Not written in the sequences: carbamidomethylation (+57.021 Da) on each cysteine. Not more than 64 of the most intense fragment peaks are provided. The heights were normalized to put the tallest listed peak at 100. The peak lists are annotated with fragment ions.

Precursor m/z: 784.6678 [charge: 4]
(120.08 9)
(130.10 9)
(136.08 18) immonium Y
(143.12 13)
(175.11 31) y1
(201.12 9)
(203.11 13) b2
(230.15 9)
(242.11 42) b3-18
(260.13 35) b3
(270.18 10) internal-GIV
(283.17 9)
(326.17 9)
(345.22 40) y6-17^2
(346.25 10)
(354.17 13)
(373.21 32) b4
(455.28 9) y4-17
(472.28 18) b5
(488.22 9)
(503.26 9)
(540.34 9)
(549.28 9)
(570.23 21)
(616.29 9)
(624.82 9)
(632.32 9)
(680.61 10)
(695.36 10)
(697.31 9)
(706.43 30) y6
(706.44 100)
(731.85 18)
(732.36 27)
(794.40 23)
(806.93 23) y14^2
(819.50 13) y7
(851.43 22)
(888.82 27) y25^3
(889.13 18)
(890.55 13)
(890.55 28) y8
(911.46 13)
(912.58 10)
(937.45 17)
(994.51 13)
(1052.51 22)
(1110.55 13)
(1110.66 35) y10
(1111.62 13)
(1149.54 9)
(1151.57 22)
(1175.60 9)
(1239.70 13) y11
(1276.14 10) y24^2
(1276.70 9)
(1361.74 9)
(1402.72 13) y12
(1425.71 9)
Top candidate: TTGIVLDSGDGVTHAVPIYEGYALPHAILR
Reliability: 90%
Lower-ranked matches: none
PTMs: none
Monoisotopic mass: 3134.6400 Da
Observed mass: 3134.642 Da
Order taken from the database: D7-V16, P17-I18, G21-Y22, P25-L29

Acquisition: The analysed material came from Opisthorchis viverrini. Sample conditions: material: 120k extracellular vesicles from adult worm excretory/secretory products; medium: RPMI 1640 with 1% glucose; extract: intravesicular cargo proteins (sonication release); fraction: gel slice 4. Digestion: trypsin. Instrument for these spectra: TripleTOF 6600.